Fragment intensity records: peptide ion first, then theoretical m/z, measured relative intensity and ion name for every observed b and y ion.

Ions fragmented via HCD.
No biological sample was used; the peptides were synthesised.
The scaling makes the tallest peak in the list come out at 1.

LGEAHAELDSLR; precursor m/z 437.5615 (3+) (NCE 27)
171.113;0.040[b2] 175.119;0.030[y1] 375.235;0.080[y3] 470.746;0.190[y8++] 490.262;0.070[y4] 506.265;0.130[y9++] 570.786;0.080[y10++] 599.297;1.000[y11++]
603.346;0.070[y5] 708.331;0.030[b7] 732.389;0.090[y6] 803.426;0.160[y7] 940.485;0.020[y8]

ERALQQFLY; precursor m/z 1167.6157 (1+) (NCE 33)
182.081;0.020[y1] 286.151;0.260[b2] 295.165;0.050[y2] 357.188;0.120[b3] 470.272;0.200[b4] 570.292;0.090[y4] 598.331;0.270[b5] 726.389;0.210[b6]
811.435;0.050[y6] 873.458;0.260[b7] 986.542;0.610[b8] 1038.573;1.000[y8]

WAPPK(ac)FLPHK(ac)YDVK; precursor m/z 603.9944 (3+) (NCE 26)
147.113;0.030[y1] 246.181;0.180[y2] 258.124;0.120[b2] 464.748;0.020[y7++] 524.271;0.020[y4] 679.877;0.020[y10++] 694.377;0.020[y5] 728.403;0.130[y11++]
776.930;1.000[y12++] 812.448;0.070[y13++] 831.436;0.020[y6] 928.489;0.040[y7]

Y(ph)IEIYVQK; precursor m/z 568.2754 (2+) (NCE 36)
147.113;0.410[y1] 275.171;0.800[y2] 357.121;1.000[b2] 374.240;0.670[y3] 486.164;0.270[b3] 537.303;0.920[y4] 599.248;0.020[b4] 650.387;0.440[y5]
779.430;0.870[y6] 892.514;0.090[y7]

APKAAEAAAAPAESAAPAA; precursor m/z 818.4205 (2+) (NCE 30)
161.092;0.030[y2] 169.097;0.310[b2] 258.145;1.000[y3] 297.192;0.010[b3] 329.182;0.120[y4] 368.229;0.030[b4] 426.732;0.010[b10++] 439.266;0.030[b5]
510.777;0.010[b12++] 568.309;0.060[b6] 575.299;0.020[b13++] 618.815;0.060[b14++] 639.346;0.080[b7] 654.333;0.040[b15++] 689.852;0.020[b16++] 710.383;0.110[b8]
781.420;0.180[b9] 784.384;0.050[y9] 852.457;0.300[b10] 949.510;0.010[b11] 1020.547;0.020[b12] 1149.590;0.020[b13] 1236.622;0.020[b14] 1307.659;0.060[b15]
1378.696;0.220[b16]

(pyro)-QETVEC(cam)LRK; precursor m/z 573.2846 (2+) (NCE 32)
147.113;0.110[y1] 241.082;0.060[b2] 303.214;0.110[y2] 342.130;0.290[b3] 353.189;0.090[y5++] 402.723;0.170[y6++] 416.298;0.100[y3] 441.198;0.140[b4]
453.247;0.230[y7++] 517.769;0.020[y8++] 570.241;0.030[b5] 576.329;0.470[y4] 705.371;1.000[y5] 804.440;0.180[y6] 999.456;0.060[b8]

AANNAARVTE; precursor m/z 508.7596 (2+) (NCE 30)
143.081;0.360[b2] 148.060;0.350[y1] 249.108;0.440[y2] 257.124;0.150[b3] 335.175;0.110[b7++] 348.177;0.040[y3] 371.167;0.150[b4] 380.701;0.030[y7++]
384.709;0.040[b8++] 435.233;0.050[b9++] 437.723;0.080[y8++] 442.204;0.180[b5] 473.241;0.030[y9++] 504.278;0.250[y4] 575.315;1.000[y5] 646.352;0.660[y6]
669.343;0.130[b7] 760.395;0.490[y7] 768.411;0.170[b8] 869.459;0.080[b9] 874.438;0.380[y8] 945.475;0.040[y9]